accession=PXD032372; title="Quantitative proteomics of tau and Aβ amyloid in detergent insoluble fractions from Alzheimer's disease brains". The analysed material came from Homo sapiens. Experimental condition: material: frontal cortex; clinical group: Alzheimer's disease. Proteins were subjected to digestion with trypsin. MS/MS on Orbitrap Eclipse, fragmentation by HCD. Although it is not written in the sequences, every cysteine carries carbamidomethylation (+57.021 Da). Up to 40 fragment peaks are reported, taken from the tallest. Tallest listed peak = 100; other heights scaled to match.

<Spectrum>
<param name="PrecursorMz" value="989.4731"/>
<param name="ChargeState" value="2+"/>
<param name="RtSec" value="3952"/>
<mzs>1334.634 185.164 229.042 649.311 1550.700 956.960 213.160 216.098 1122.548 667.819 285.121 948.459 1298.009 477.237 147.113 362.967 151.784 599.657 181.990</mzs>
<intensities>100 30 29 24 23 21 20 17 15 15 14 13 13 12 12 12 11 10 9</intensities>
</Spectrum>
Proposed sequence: VISQSEPDLSCITANTDK
Confidence: 0.90
Elemental formula: C81H136N22O33S
Error: -2.2 ppm
Backbone bonds with an ion: 7 of 17
Source protein: Voltage-dependent R-type calcium channel subunit alpha-1E (CACNA1E, Q15878)
Residues: 1045-1062
Neutral mass: 1976.932 Da
Marked peaks: 147.113: y1 | 185.164: a2 | 213.160: b2 | 216.098: int. SQ | 477.237: y4 | 649.311: y6 | 667.819: y12^2 | 1122.548: y10 | 1334.634: y12 | 1550.700: y14